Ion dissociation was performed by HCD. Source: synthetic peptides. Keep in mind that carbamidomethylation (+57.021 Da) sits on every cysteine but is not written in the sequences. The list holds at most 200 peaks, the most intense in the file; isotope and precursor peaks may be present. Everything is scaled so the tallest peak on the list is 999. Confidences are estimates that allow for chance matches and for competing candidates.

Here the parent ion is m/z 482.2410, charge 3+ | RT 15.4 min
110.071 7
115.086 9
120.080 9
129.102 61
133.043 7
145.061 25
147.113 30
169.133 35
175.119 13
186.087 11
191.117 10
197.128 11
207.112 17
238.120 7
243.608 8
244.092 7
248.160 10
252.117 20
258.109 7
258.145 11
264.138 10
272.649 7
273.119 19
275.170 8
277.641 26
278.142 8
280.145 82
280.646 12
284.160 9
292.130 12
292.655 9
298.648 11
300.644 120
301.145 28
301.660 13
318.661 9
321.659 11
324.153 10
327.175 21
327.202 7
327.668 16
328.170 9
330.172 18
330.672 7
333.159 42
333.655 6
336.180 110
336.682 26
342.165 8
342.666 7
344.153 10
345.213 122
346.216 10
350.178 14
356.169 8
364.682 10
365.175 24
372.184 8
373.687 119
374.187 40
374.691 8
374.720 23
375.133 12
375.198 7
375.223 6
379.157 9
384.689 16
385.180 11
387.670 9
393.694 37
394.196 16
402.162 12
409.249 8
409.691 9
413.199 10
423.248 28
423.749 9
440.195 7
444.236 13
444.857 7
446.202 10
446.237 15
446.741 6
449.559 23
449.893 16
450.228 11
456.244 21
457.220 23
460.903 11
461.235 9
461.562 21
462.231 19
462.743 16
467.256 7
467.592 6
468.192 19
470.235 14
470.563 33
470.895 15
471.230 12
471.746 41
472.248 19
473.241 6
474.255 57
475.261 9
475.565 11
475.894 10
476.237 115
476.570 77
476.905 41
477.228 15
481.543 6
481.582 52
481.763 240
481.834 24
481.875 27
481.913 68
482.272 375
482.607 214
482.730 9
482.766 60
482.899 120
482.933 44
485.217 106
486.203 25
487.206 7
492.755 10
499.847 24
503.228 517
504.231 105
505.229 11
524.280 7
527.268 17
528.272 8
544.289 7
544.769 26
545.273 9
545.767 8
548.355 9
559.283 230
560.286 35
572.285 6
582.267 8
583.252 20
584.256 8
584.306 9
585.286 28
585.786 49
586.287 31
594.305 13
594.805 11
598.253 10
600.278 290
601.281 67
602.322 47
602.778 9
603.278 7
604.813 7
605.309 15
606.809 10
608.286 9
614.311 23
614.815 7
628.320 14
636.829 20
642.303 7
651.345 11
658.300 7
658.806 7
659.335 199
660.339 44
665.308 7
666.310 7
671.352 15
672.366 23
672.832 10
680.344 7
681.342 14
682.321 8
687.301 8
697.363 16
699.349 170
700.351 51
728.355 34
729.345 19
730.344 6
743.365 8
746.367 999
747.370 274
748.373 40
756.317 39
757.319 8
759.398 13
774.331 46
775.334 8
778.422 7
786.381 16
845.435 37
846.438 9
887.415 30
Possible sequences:
  KMNEPVSGQEPTK [99%]
Theoretical neutral mass: 1443.7028 Da; Precursor mass error: -1.1 ppm; Matched intensity: 59%; Backbone bonds with an ion: 9 of 12; Neutral mass: 1443.701 Da; Stretches of unproven order: K1-E4
Annotated peaks:
m/z 129.102: y1-18
m/z 145.061: int. SG
m/z 147.113: y1
m/z 169.133: int. PV-28
m/z 186.087: int. GQ
m/z 197.128: int. PV
m/z 244.092: int. NE
m/z 248.160: y2
m/z 252.117: b4^2+
m/z 258.109: int. QE
m/z 273.119: int. SGQ
m/z 284.160: int. PVS
m/z 292.130: b5-17^2+
m/z 292.655: y5-18^2+
m/z 300.644: b5^2+
m/z 301.145: b5^2+ isotope
m/z 301.660: y5^2+
m/z 321.659: y6-17^2+
m/z 327.202: y3-18
m/z 330.172: y6^2+
m/z 330.672: y6^2+ isotope
m/z 345.213: y3
m/z 346.216: y3 isotope
m/z 350.178: b6^2+
m/z 364.682: y7-18^2+
m/z 365.175: y7-17^2+
m/z 373.687: y7^2+
m/z 374.187: y7^2+ isotope
m/z 374.691: y7^2+ 2nd isotope
m/z 375.133: int. MNE
m/z 384.689: b7-18^2+
m/z 385.180: b7-17^2+
m/z 393.694: b7^2+
m/z 394.196: b7^2+ isotope
m/z 402.162: int. SGQE
m/z 413.199: b8-18^2+
m/z 456.244: y4-18
m/z 462.743: y9-18^2+
m/z 471.746: y9^2+
m/z 472.248: y9^2+ isotope
m/z 474.255: y4
m/z 475.261: y4 isotope
m/z 476.237: precursor-18^3+
m/z 476.570: precursor-18^3+ isotope
m/z 476.905: precursor-18^3+ 2nd isotope
m/z 477.228: b9-18^2+
m/z 485.217: b4-18
m/z 486.203: b4-17
m/z 487.206: b4-17 isotope
m/z 503.228: b4
m/z 504.231: b4 isotope
m/z 505.229: b4 2nd isotope
m/z 527.268: y10-18^2+
m/z 572.285: a5
m/z 582.267: b5-18
m/z 583.252: b5-17
m/z 584.256: b5-17 isotope
m/z 584.306: y5-18
m/z 585.286: y5-17
m/z 600.278: b5
m/z 601.281: b5 isotope
m/z 642.303: y6-17
m/z 659.335: y6
m/z 660.339: y6 isotope
m/z 671.352: a6
m/z 681.342: b6-18
m/z 682.321: b6-17
m/z 699.349: b6
m/z 700.351: b6 isotope
m/z 728.355: y7-18
m/z 729.345: y7-17
m/z 730.344: y7-17 isotope
m/z 746.367: y7
m/z 747.370: y7 isotope
m/z 748.373: y7 2nd isotope
m/z 786.381: b7
m/z 845.435: y8
m/z 846.438: y8 isotope